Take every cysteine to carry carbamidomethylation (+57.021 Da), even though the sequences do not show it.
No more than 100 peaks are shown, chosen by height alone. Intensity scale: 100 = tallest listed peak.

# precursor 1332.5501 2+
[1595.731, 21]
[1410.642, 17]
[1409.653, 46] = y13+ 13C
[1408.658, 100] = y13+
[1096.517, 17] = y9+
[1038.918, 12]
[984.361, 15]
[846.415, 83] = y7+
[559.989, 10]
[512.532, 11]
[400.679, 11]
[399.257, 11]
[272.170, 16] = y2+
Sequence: DGSDYEGWCWPGSASYPDFTNPR
Estimated confidence: 60%
Other possibilities: anything else (40%)

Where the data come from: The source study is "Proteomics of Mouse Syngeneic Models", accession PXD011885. Organism of origin: Mus musculus. Sample conditions: strain: EL4; tumor type: T cell lymphoma; extract: membrane-enriched fraction. The enzyme used for digestion was trypsin. Peptides were fragmented with HCD and the spectra were recorded on Q Exactive.